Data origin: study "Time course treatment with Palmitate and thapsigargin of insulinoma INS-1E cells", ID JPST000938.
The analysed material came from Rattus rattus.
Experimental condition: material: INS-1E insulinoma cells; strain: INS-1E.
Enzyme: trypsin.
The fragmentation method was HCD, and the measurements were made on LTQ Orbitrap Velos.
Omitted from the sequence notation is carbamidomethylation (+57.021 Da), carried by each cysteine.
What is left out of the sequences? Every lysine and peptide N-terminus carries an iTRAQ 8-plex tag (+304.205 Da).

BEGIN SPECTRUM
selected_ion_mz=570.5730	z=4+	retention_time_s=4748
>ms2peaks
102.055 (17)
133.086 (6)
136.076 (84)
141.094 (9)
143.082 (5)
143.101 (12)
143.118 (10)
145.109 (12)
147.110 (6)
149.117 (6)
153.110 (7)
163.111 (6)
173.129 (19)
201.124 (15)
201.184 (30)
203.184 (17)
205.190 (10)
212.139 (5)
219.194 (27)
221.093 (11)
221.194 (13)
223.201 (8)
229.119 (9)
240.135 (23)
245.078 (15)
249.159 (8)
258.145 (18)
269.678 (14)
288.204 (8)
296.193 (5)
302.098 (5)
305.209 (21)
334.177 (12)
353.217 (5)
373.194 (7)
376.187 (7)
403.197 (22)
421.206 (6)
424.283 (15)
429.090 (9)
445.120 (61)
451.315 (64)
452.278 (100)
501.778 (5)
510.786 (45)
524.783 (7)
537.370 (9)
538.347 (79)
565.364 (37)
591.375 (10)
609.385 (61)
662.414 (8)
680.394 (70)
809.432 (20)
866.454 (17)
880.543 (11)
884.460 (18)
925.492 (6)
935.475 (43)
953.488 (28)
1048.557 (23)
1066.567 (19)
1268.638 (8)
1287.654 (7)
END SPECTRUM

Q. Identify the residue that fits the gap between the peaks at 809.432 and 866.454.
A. Peak-to-peak difference 57.022; matches glycine (G), residue mass 57.021.

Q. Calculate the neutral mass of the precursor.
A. It is 2278.263 Da, since (m/z − 1.00728) × 4 gives that value.

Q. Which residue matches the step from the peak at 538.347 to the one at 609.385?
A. The distance between the peaks is 71.038, which fits the residue mass of alanine (A), 71.037.

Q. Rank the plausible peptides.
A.
  FLDEGSLYGLSIAASK | 99%

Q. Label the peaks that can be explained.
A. 451.315 [y1]; 538.347 [y2]; 269.678 [y2++]; 609.385 [y3]; 880.543 [y6]; 452.278 [b1]; 565.364 [b2]; 680.394 [b3]; 809.432 [b4]; 866.454 [b5]; 953.488 [b6]; 1066.567 [b7]; 591.375 [y3-H2O]; 296.193 [y3-H2O++]; 662.414 [y4-H2O]; 935.475 [b6-H2O]; 1048.557 [b7-H2O]; 1268.638 [b9-H2O]; 424.283 [a1]; 537.370 [a2]; 925.492 [a6]; 143.082 [internal AA]; 173.129 [internal SL-CO]; 201.124 [internal SL]; 221.093 [internal YG]; 229.119 [internal LD]; 240.135 [internal GSL-H2O]; 245.078 [internal DE]; 258.145 [internal GSL]; 302.098 [internal DEG]; 334.177 [internal LYG]; 421.206 [internal GSLY]; 102.055 [immonium E]; 136.076 [immonium Y]; 305.209 [tag ion]

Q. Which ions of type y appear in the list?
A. y1, y2, y3 and y6.